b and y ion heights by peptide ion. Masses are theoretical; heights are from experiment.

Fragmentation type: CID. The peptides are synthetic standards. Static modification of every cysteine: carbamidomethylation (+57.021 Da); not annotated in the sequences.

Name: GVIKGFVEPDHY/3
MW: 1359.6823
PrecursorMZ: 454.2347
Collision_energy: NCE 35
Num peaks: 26
157.097 10 b2
182.081 3 y1
228.152 1 b5²⁺
266.114 44 y4²⁺
270.181 3 b3
301.687 1 b6²⁺
319.140 1 y2
330.635 5 y5²⁺
351.221 19 b7²⁺
380.169 4 y6²⁺
398.276 3 b4
415.742 59 b8²⁺
434.167 2 y3
464.269 1 b9²⁺
482.214 3 y8²⁺
531.220 100 y4
546.261 5 y9²⁺
590.311 2 b11²⁺
602.803 87 y10²⁺
652.338 1 y11²⁺
660.262 14 y5
701.434 20 b7
759.331 1 y6
830.477 14 b8
906.399 1 y7
963.421 1 y8

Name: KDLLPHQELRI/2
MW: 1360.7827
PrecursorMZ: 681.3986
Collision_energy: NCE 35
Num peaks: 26
244.129 11 b2
284.179 1 b5²⁺
288.203 5 y2
357.213 12 b3
398.227 4 y6²⁺
401.287 15 y3
446.754 10 y7²⁺
470.297 22 b4
481.259 3 b8²⁺
503.296 5 y8²⁺
530.330 6 y4
537.801 2 b9²⁺
559.838 17 y9²⁺
567.350 6 b5
617.351 36 y10²⁺
658.388 15 y5
704.409 5 b6
795.447 6 y6
832.468 4 b7
892.500 100 y7
961.510 10 b8
1005.584 7 y8
1074.594 1 b9
1118.668 9 y9
1230.695 1 b10
1233.695 6 y10

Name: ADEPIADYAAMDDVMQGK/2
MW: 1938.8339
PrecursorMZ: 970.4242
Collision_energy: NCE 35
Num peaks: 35
316.114 1 b3
332.193 3 y3
413.167 1 b4
463.233 14 y4
526.251 8 b5
533.239 1 y10²⁺
562.302 7 y5
597.288 12 b6
672.284 3 y12²⁺
677.329 15 y6
712.315 13 b7
764.345 1 y14²⁺
792.356 33 y7
812.871 100 y15²⁺
875.378 23 b8
877.392 16 y16²⁺
923.396 48 y8
934.906 5 y17²⁺
946.415 34 b9
994.433 59 y9
1017.452 24 b10
1065.470 48 y10
1148.493 19 b11
1228.534 31 y11
1263.520 7 b12
1343.561 33 y12
1378.547 4 b13
1414.598 30 y13
1477.615 12 b14
1527.682 4 y14
1608.656 9 b15
1624.734 4 y15
1736.714 10 b16
1753.777 1 y16
1793.736 2 b17

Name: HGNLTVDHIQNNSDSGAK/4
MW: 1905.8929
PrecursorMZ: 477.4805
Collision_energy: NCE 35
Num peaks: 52
138.089 1 y3²⁺
147.113 2 y1
155.069 1 b3²⁺
181.605 1 y4²⁺
195.088 2 b2
211.611 1 b4²⁺
218.150 2 y2
239.119 20 y5²⁺
262.135 51 b5²⁺
275.171 5 y3
282.635 4 y6²⁺
292.144 1 b8³⁺
309.131 7 b3
311.669 2 b6²⁺
339.656 3 y7²⁺
362.203 35 y4
369.182 1 b7²⁺
372.525 12 b10³⁺
390.855 1 y11³⁺
396.678 7 y8²⁺
410.539 12 b11³⁺
422.215 34 b4
429.197 3 y12³⁺
448.553 100 b12³⁺
462.220 31 y13³⁺
494.254 12 b9²⁺
517.249 1 y10²⁺
523.262 8 b5
533.597 1 y15³⁺
544.917 1 b15³⁺
564.262 62 y6
571.611 1 y16³⁺
585.779 1 y11²⁺
587.603 3 b17³⁺
590.619 1 y17³⁺
615.305 35 b11²⁺
622.331 2 b6
643.292 14 y12²⁺
672.326 16 b12²⁺
678.305 5 y7
692.826 35 y13²⁺
715.842 2 b13²⁺
737.358 3 b7
773.356 1 b14²⁺
792.348 2 y8
845.382 1 b16²⁺
856.914 1 y16²⁺
874.417 1 b8
885.424 1 y17²⁺
920.407 1 y9
987.501 1 b9
1115.559 1 b10

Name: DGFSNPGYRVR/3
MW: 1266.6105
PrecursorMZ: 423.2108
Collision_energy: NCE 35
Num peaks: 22
173.056 5 b2
175.119 1 y1
274.187 12 y2
297.180 1 y4²⁺
320.124 12 b3
325.690 1 y5²⁺
374.217 20 y6²⁺
407.156 3 b4
430.288 1 y3
431.238 20 y7²⁺
474.754 100 y8²⁺
497.723 1 b9²⁺
521.199 1 b5
547.257 1 b10²⁺
548.288 44 y9²⁺
576.799 3 y10²⁺
593.352 1 y4
618.252 1 b6
650.373 1 y5
747.426 1 y6
838.337 1 b8
861.469 1 y7

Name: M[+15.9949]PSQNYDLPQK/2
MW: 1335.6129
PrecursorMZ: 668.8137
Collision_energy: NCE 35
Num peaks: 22
245.095 15 b2
275.171 4 y2
332.127 3 b3
372.224 97 y3
439.224 1 y7²⁺
460.186 5 b4
485.308 100 y4
503.254 1 y8²⁺
546.770 9 y9²⁺
574.229 4 b5
595.296 16 y10²⁺
600.335 39 y5
737.292 5 b6
763.398 21 y6
852.319 60 b7
877.441 37 y7
965.403 37 b8
1005.500 20 y8
1062.456 1 b9
1092.532 42 y9
1189.585 7 y10
1190.515 8 b10

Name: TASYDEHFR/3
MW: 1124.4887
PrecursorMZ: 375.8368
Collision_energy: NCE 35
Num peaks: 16
173.092 10 b2
175.119 1 y1
230.127 1 y3²⁺
260.124 1 b3
294.648 6 y4²⁺
322.187 1 y2
352.162 1 y5²⁺
423.187 1 b4
433.693 3 y6²⁺
459.246 1 y3
477.209 100 y7²⁺
512.728 8 y8²⁺
538.214 2 b5
588.289 1 y4
667.257 1 b6
703.316 1 y5

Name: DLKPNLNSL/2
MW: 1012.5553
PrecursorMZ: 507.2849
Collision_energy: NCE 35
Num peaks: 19
219.134 21 y2
229.118 19 b2
284.658 1 b5²⁺
333.177 9 y3
341.200 2 b6²⁺
357.213 17 b3
393.229 3 y7²⁺
398.222 10 b7²⁺
441.738 100 b8²⁺
446.261 3 y4
454.266 4 b4
560.304 1 y5
568.309 4 b5
657.357 55 y6
681.393 18 b6
785.452 36 y7
795.436 36 b7
882.468 23 b8
898.536 1 y8